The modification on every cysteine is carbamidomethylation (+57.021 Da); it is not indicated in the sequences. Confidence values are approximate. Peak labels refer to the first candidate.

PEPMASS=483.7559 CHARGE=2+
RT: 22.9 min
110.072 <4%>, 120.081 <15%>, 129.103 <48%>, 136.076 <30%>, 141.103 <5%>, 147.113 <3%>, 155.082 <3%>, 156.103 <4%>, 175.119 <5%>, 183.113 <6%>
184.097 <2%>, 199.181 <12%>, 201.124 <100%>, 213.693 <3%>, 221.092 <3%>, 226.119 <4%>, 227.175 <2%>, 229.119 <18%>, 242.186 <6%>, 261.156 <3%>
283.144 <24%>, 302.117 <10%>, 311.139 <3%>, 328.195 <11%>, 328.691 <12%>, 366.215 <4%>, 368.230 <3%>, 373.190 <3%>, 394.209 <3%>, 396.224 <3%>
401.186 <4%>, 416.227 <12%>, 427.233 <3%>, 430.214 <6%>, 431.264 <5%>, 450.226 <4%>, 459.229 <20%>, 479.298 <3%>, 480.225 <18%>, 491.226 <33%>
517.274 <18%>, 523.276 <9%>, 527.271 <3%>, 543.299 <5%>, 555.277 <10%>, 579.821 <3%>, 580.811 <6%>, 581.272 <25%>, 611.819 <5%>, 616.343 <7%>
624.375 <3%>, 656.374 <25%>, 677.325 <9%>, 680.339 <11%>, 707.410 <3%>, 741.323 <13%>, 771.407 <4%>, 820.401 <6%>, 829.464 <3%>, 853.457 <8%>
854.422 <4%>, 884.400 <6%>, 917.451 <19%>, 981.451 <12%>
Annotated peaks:
147.113 y1 +K
261.156 y2 +N
431.264 y4 +GI
656.374 y6 +PQ
328.691 y6++
311.139 b2 +YF
820.401 b7
129.103 y1-H2O
283.144 a2
120.081 immonium F
136.076 immonium Y
Putative IDs:
* YFPQGINK, probability 90%
Theoretical neutral mass: 965.4971 Da | Precursor error: +0.2 ppm | Protein match: UPF0462 protein C4orf33 homolog (zgc:77739, Q6P2T7) | Location: 124-131 | Neutral mass: 965.497 Da
Apparently also in the isolation window: DLLKPGM(+15.99)VTGM(+15.99)TR/3 at m/z 484.25, with y1 175.119, b2 229.119, y4 480.225, y5 581.272, b6 624.375, y6 680.339, b7 771.407, y8 884.400, y9 981.451

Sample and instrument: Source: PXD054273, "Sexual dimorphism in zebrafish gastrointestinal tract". Sample organism: Danio rerio. Conditions of this sample: material: gastrointestinal tract. The protease here was trypsin. Instrument and fragmentation method: Q Exactive HF, HCD.